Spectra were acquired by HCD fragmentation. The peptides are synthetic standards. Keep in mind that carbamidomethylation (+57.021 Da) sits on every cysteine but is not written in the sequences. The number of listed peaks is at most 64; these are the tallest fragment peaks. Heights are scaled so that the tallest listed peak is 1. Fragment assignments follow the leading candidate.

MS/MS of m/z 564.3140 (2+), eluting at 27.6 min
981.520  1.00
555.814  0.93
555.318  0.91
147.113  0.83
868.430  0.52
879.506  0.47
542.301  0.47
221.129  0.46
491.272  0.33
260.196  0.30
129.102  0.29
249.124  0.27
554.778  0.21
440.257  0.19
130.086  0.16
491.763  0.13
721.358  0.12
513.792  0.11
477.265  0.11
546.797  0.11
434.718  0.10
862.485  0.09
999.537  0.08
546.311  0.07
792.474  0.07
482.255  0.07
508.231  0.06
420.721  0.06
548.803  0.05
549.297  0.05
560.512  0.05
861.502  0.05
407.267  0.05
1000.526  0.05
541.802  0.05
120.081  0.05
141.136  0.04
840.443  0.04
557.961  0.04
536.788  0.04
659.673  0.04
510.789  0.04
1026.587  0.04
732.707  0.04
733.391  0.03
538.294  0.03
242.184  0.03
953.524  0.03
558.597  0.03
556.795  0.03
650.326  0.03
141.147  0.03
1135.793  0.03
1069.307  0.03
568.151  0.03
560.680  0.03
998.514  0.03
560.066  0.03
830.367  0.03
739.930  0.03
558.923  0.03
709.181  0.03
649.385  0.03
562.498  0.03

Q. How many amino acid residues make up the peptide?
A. Residue count: 10.

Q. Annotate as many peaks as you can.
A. F immonium = 120.081; y1-H2O+ = 129.102; y1-NH3+ = 130.086; y1+ = 147.113; a2+ = 221.129; b2+ = 249.124; y2+ = 260.196; y3+ = 407.267; b8++ = 434.718; y8++ = 440.257; b9-H2O++ = 482.255; y9++ = 513.792; b6+ = 650.326; b7+ = 721.358; y7+ = 792.474; a8+ = 840.443; y8-H2O+ = 861.502; y8-NH3+ = 862.485; b8+ = 868.430; y8+ = 879.506; a9+ = 953.524; b9+ = 981.520; y9+ = 1026.587

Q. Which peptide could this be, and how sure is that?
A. TFSGRTAFLK (very high)

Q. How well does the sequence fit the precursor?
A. m/z (calc) = 564.3140; error = 0.0 ppm.

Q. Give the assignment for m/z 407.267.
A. m/z 407.267, ion y3+, the last 3 residues (FLK), charge 1+.

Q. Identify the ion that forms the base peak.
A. At m/z 981.520 the ion is b9+, which denotes the first 9 residues (TFSGRTAFL), charge 1+.

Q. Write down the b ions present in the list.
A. b2, b6, b7, b8 and b9.